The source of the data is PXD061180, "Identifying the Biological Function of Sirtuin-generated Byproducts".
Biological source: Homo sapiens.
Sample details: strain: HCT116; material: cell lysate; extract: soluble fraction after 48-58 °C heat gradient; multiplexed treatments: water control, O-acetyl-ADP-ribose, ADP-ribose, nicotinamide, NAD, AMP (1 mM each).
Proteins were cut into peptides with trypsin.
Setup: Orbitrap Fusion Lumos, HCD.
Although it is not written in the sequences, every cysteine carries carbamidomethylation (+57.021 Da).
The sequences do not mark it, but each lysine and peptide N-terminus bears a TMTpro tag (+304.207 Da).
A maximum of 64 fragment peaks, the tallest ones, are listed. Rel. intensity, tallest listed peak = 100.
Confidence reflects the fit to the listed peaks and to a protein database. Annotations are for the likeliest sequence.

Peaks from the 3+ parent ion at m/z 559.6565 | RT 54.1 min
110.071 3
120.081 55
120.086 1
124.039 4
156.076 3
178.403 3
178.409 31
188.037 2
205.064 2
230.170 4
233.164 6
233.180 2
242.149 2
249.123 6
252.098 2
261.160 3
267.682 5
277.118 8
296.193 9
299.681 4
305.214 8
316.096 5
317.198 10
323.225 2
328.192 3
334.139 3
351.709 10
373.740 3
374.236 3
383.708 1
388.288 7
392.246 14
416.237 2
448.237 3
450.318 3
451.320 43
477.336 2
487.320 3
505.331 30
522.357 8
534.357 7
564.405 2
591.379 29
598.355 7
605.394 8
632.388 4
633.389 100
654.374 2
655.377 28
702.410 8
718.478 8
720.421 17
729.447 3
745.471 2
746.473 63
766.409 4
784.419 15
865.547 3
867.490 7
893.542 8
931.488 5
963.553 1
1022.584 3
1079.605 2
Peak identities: imm. F = 120.081, internal-GM[Oxidation] = 205.064, internal-LF-CO = 233.164, internal-LQ = 242.149, internal-FE-CO = 249.123, internal-LF = 261.160, y2-CH4SO++ = 267.682, internal-FE = 277.118, y3-CH4SO++ = 296.193, y2++ = 299.681, tag ion = 305.214, y3++ = 328.192, internal-FEG = 334.139, y4-H2O++ = 383.708, b1+ = 392.246, y1+ = 451.320, a2+ = 477.336, b2-H2O+ = 487.320, b2+ = 505.331, y2-CH4SO+ = 534.357, y3-CH4SO+ = 591.379, y2+ = 598.355, a3+ = 605.394, b3+ = 633.389, y3+ = 655.377, a4+ = 718.478, y4-CH4SO+ = 720.421, b4-NH3+ = 729.447, b4+ = 746.473, y4-H2O+ = 766.409, y4+ = 784.419, a5+ = 865.547, y5-CH4SO+ = 867.490, b5+ = 893.542, y5+ = 931.488, b6+ = 1022.584, b7+ = 1079.605
Putative IDs:
  SLQLFEGM[Oxidation]K (confidence 99%)
Chemical formula: C63[13C]14H127N13[15N]4O21S
Calculated monoisotopic mass: 1675.9464 Da
Precursor error: +0.7 ppm
Explained intensity: 80%
Source protein: Branched-chain-amino-acid aminotransferase, mitochondrial (BCAT2, O15382)
Residues: 98-106
Organism: Homo sapiens
Observed mass: 1675.948 Da
Order taken from the database: none